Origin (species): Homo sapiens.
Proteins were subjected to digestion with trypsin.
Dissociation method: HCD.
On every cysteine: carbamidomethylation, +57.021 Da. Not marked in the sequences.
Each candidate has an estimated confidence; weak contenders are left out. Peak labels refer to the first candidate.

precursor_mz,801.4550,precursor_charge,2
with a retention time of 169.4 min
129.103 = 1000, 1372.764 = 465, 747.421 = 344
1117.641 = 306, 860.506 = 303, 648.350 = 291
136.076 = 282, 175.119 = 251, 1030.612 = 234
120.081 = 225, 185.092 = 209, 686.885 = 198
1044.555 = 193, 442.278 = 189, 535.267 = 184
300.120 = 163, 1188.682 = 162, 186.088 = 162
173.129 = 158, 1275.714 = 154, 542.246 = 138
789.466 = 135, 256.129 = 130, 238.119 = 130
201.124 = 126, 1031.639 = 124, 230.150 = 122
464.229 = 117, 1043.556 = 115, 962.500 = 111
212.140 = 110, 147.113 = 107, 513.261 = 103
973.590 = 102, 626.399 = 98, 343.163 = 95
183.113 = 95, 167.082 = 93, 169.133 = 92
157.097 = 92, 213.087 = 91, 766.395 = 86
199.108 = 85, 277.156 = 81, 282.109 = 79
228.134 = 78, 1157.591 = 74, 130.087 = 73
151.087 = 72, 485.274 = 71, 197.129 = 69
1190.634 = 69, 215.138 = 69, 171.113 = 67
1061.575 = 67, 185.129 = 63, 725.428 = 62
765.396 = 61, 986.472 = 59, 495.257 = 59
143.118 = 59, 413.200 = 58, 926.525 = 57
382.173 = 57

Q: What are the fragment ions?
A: 175.119 -> y1, 212.140 -> b2-18, 230.150 -> b2, 238.119 -> int. PSA-18, 256.129 -> int. PSA, 343.163 -> int. PSAS, 464.229 -> y4, 485.274 -> b5, 535.267 -> y5, 648.350 -> y6, 686.885 -> y14^2, 747.421 -> y7, 860.506 -> y8, 973.590 -> y9, 1030.612 -> y10, 1117.641 -> y11, 1188.682 -> y12, 1275.714 -> y13, 1372.764 -> y14

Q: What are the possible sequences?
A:
1) KTPSASGLLVLASAMR [high, 99%]

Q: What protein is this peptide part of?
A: Dynein axonemal assembly factor 5 (DNAAF5, Q86Y56), residues 446 to 461.